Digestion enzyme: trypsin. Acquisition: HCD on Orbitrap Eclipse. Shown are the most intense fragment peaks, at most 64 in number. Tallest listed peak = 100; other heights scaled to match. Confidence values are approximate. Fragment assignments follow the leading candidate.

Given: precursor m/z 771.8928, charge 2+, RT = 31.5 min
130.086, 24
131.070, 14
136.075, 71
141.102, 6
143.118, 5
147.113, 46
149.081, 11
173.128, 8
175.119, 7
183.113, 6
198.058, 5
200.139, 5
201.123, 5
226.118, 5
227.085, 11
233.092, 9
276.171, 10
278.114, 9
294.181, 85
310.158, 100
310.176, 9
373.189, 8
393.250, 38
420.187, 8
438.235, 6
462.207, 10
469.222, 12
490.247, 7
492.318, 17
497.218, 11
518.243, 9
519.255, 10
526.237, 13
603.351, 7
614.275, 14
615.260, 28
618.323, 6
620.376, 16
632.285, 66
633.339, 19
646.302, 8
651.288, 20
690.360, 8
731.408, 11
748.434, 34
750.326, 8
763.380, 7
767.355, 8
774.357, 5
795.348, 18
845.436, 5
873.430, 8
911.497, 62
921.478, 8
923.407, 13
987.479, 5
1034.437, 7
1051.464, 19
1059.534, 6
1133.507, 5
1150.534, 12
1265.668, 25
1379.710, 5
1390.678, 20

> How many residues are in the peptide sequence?
It contains 10 residues.

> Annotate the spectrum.
294.181 y(2) | 136.075 imm. Y | 632.285 b(3) | 911.497 y(7) | 147.113 y(1) | 393.250 y(3) | 748.434 y(6) | 615.260 b(3)-NH3 | 1265.668 y(8) | 130.086 y(1)-NH3 | 1051.464 b(6) | 633.339 y(8)++ | 795.348 b(4) | 492.318 y(4) | 620.376 y(5) | 614.275 b(3)-H2O | 923.407 b(5) | 526.237 b(6)++ | 1150.534 b(7) | 469.222 internal-NK[Biotin] | 731.408 y(6)-NH3 | 519.255 internal-YQQV | 276.171 y(2)-H2O | 462.207 b(5)++ | 278.114 b(2) | 518.243 internal-K[Biotin]Y | 767.355 a(4) | 690.360 y(9)++ | 646.302 internal-K[Biotin]YQ | 420.187 internal-YQQ | 603.351 y(5)-NH3 | 1034.437 b(6)-NH3 | 490.247 internal-K[Biotin]Y-CO | 763.380 precursor-NH3++ | 1133.507 b(7)-NH3 | 774.357 internal-K[Biotin]YQQ | 1379.710 y(9)

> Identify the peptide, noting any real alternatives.
YNK[Biotin]YQQVVFK, probability 90%